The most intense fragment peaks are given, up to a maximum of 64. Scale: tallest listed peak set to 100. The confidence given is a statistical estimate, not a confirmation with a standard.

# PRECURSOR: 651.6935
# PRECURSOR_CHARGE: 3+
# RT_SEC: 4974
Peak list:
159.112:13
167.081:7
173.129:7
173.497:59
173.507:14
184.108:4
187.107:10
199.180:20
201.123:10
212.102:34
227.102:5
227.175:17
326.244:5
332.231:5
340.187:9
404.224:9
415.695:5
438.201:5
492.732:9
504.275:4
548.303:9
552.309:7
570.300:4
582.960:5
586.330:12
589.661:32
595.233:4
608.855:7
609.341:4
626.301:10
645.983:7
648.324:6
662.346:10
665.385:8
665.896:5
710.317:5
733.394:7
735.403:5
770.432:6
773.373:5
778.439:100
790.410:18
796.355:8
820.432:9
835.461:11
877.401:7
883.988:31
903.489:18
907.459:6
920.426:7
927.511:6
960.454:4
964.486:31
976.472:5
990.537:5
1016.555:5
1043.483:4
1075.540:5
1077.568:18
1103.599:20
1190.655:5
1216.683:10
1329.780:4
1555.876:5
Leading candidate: VSPNPELLSLLQNSEGKK
Match confidence: very high
Molecular formula: C85H145N23O29
Theoretical neutral mass: 1952.0579 Da
Bonds covered: 13 of 17
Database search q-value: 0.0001
Organism: Sus scrofa
Neutral mass: 1952.059 Da
Annotation: 332.231 y3 | 548.303 y5 | 662.346 y6 | 790.410 y7 | 903.489 y8 | 1016.555 y9 | 1103.599 y10 | 552.309 y10++ | 1216.683 y11 | 608.855 y11++ | 1329.780 y12 | 665.385 y12++ | 1555.876 y14 | 778.439 y14++ | 835.461 y15++ | 883.988 y16++ | 589.661 y16+++ | 927.511 y17++ | 187.107 b2 | 773.373 y7-NH3 | 159.112 a2 | 173.129 internal-LS-CO | 184.108 internal-PN-CO | 199.180 internal-LL-CO | 201.123 internal-LS | 212.102 internal-PN | 227.102 internal-PE | 227.175 internal-LL | 340.187 internal-PEL | 438.201 internal-PNPE

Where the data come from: The sample comes from Sus scrofa. Vocal fold dECM made by NaCl lysis, nuclease and isopropanol washes, then cryomilling. Lysates run as a single stacking gel band, reduced with DTT, alkylated with iodoacetic acid, trypsin digested. Nano-LC C18 3 h gradient, Orbitrap Fusion, HCD top speed. Sample details: material: small intestinal submucosa; treatment: decellularized (commercial). Protease: trypsin. What were the spectra measured on? Orbitrap Fusion.